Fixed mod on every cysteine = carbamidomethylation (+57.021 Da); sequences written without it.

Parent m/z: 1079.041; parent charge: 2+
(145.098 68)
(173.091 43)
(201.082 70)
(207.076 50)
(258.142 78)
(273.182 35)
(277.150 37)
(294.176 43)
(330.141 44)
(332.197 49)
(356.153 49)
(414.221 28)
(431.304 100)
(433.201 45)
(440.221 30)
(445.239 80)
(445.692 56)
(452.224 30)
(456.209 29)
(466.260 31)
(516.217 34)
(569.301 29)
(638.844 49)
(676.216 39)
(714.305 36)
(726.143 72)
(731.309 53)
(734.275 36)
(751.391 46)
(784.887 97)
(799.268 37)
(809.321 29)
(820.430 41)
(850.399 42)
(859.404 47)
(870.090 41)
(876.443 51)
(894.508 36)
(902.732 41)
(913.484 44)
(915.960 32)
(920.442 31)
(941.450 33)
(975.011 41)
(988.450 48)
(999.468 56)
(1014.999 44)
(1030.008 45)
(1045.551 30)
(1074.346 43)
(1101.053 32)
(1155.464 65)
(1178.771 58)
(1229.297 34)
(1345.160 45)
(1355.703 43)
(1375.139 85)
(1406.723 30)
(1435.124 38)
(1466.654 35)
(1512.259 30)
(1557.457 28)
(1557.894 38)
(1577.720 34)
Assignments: 1355.703 = y11 | 173.091 = b2 +TA | 731.309 = b7 | 941.450 = b17++ | 258.142 = y2-H2O | 356.153 = b4-H2O | 456.209 = b5-NH3 | 714.305 = b7-NH3 | 145.098 = a2
What it could be: {"TASNVEEAFINTAKEIYEK": "60%"}

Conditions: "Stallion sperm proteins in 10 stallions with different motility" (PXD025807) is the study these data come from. The sample is from Equus caballus. Recorded for this sample: material: spermatozoa; method: reversed-phase UHPLC, positive ESI, Q-TOF, auto MS/MS, label-free. Proteins were proteolysed with trypsin. Spectra were acquired by CID fragmentation.